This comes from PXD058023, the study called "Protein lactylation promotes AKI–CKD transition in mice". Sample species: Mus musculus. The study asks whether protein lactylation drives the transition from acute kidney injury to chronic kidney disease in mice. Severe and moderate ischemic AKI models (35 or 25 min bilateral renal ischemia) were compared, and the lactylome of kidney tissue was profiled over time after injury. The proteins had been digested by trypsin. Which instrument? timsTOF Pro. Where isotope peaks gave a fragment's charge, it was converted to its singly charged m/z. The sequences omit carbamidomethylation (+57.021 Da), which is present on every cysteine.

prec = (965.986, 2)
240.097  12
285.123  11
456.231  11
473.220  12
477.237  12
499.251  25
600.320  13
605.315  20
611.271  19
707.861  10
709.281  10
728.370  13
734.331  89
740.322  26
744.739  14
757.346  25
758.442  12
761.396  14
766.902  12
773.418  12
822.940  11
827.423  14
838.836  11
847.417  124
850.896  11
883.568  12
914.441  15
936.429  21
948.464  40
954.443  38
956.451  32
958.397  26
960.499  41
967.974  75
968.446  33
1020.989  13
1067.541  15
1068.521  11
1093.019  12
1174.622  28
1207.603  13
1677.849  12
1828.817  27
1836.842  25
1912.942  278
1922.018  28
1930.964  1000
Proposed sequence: QQEIEEK(+86.04)LIEEETAR
Reliability: probable
Monoisotopic mass: 1929.9531 Da
Cleavages seen: 7 of 14
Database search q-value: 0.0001
Interpreted peaks: 240.097 b2-NH3, 477.237 b7-H2O++, 499.251 b4, 611.271 b5-NH3, 707.861 y11-H2O++, 728.370 b11++, 734.331 y6, 740.322 b6-NH3, 757.346 b6, 773.418 y12++, 847.417 y7, 954.443 b7-NH3, 960.499 y8, 1067.541 b8-NH3, 1174.622 y9, 1930.964 p